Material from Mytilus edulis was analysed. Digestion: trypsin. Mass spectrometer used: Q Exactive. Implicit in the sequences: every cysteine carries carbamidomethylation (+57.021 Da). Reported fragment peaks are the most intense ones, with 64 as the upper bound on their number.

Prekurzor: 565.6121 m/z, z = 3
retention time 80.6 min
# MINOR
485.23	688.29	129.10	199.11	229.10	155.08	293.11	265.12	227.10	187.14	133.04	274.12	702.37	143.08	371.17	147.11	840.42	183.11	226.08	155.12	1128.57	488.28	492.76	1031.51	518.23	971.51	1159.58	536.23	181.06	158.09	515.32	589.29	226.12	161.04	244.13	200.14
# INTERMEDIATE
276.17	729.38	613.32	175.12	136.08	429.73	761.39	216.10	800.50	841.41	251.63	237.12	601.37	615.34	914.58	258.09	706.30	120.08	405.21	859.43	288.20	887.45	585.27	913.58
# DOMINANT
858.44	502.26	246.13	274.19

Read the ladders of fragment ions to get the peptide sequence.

The precursor sits at m/z 565.6121 with charge 3+, so the neutral mass is 1693.814 Da.

Stepping through the y ions from the C-terminus, beginning from water plus a proton (19.018):
y1 175.12: +156.10 = R
y2 276.17: +101.05 = T
y3 405.21: +129.04 = E
y4 502.26: +97.05 = P
y5 615.34: +113.08 = L/I
y6 729.38: +114.04 = N
y8 971.51: +242.13 = a gap consistent with E + L/I, or K + N
y10 1159.58: +188.07 = a gap consistent with G + M, or S + T
What is left from the last y ion to MH+: 535.24 = a stretch of undetermined residues

b ladder from the N-terminus, baseline proton = 1.007:
b2 143.08: +142.07 = perhaps A + A
b3 244.13: +101.05 = T
b5 536.23: +292.10 = a gap consistent with E + Y

What the steps support is {142.07}T{292.10}{188.07}{242.13}NLPETR; they leave the rest open. Each L may be isoleucine.

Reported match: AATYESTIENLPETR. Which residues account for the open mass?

142.07 = AA (calculated 142.074)
292.10 = YE (calculated 292.106)
188.07 = ST (calculated 188.080)
242.13 = IE (calculated 242.127)
Total: 1693.816 Da calculated, 1693.814 Da from the precursor.

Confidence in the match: very strong
Assignments:
858.44,y7
502.26,y4
276.17,y2
729.38,y6
175.12,y1
136.08,imm(Y)
841.41,y7-NH3
251.63,y4²⁺
237.12,TY-CO internal
615.34,y5
706.30,b7-H2O
405.21,y3
485.23,y4-NH3
199.11,PE-CO internal
293.11,YE internal
265.12,TY internal
227.10,PE internal
143.08,b2
840.42,y7-H2O
518.23,b5-H2O
971.51,y8
1159.58,y10
536.23,b5
158.09,y1-NH3
226.12,b3-H2O
244.13,b3